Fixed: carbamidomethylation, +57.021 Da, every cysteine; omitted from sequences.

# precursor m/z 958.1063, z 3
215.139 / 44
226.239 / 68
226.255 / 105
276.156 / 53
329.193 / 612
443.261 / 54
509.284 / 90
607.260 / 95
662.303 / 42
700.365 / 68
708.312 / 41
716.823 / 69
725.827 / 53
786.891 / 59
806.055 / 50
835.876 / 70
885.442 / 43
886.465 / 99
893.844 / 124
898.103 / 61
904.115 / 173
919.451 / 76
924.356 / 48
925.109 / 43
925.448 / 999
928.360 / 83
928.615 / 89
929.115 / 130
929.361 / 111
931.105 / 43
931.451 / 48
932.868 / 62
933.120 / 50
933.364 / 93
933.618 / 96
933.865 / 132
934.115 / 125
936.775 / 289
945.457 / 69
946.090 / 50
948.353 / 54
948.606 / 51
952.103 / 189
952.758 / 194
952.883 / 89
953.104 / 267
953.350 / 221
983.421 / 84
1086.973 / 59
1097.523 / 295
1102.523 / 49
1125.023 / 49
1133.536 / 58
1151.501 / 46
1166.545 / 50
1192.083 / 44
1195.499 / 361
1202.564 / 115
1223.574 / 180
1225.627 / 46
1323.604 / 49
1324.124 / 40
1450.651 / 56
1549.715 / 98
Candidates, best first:
  KSQVQESVSNDTM[+15.9949]VKPDSSTTPT[+79.9663]PGR: 0.90
Modifications: oxidation on M13 and phosphorylation on T23
Molecular formula: C113H191N34O49PS
Calculated monoisotopic mass: 2871.2957 Da
Precursor mass error: +0.5 ppm
Bond coverage: 12 of 25
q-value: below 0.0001
Protein: Phototropin-2 (PHOT2, P93025)
Organism: Arabidopsis thaliana
Order not fixed by the main ion series: K1-V4, S7-V8, S9-D11, T12-M13, P16-D17, S18-T20, P22-T23, P24-R26
Annotation: y3 329.193; b4 443.261; y5-H3PO4 509.284; y5 607.260; y12++ 662.303; b6 700.365; y6 708.312; b13-H2O++ 716.823; b13++ 725.827; y15-H3PO4++ 786.891; y15++ 835.876; y9-H3PO4 885.442; b8 886.465; p-H3PO4+++ 925.448; p-CH4SO+++ 936.775; b17++ 945.457; p-H2O+++ 952.103; y9 983.421; y20++ 1086.973; y11-H3PO4 1097.523; y21-H3PO4++ 1102.523; b21-NH3++ 1125.023; b21++ 1133.536; y21++ 1151.501; y22-H3PO4++ 1166.545; y11 1195.499; b11 1202.564; b23-H3PO4++ 1223.574; y12-H3PO4 1225.627; y12 1323.604; b13 1450.651; b14 1549.715

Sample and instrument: The analysed material came from Arabidopsis thaliana. Recorded for this sample: strain: Col-0; genotype: wild type; material: shoot; treatment: abscisic acid (ABA); dose: 50 µM; time: 90 min; extract: phosphopeptide enrichment (HAMMOC). Protein cleavage by trypsin. Recorded with HCD fragmentation (instrument: Q Exactive).